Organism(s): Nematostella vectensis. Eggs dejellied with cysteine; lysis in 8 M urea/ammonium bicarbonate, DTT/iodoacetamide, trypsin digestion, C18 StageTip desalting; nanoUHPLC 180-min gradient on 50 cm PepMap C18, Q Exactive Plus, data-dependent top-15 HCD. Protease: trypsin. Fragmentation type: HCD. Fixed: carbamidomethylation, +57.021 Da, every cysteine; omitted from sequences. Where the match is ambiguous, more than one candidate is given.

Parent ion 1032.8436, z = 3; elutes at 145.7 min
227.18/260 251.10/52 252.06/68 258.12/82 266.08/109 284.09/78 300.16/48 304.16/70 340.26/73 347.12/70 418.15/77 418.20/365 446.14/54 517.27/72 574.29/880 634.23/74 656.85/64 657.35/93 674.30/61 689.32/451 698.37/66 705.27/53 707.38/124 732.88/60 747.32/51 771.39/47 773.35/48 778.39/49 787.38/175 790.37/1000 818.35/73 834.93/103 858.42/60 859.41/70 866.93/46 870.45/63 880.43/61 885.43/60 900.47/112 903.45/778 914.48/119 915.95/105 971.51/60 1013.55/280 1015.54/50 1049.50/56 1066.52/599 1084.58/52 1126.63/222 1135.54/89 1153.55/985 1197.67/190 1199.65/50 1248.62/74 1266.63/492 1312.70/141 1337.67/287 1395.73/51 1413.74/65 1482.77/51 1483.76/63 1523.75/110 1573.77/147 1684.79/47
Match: LILSDDKEVLADTCWALSYLTDGVNER, probability 99%
Molecular formula: C135H214N34O47S | Bonds covered: 21 of 26 | Species: Nematostella vectensis | Order not shown by the fragments: S4-D6, K7-E8, E26-R27
Labelled peaks: 227.18 [b2], 251.10 [int(SY)], 258.12 [int(WA)], 300.16 [int(LAD)], 304.16 [y2], 340.26 [b3], 347.12 [int(CW)], 418.15 [int(CWA)], 418.20 [y3], 517.27 [y4], 574.29 [y5], 656.85 [b12^2+], 657.35 [b6], 689.32 [y6], 698.37 [b13-18^2+], 707.38 [b13^2+], 778.39 [b14-18^2+], 790.37 [y7], 880.43 [b15^2+], 885.43 [y8-18], 903.45 [y8], 914.48 [b8], 915.95 [b16^2+], 1013.55 [b9], 1066.52 [y9], 1126.63 [b10], 1135.54 [y10-18], 1153.55 [y10], 1197.67 [b11], 1248.62 [y11-18], 1266.63 [y11], 1312.70 [b12], 1337.67 [y12], 1395.73 [b13-18], 1413.74 [b13], 1523.75 [y13], 1573.77 [b14]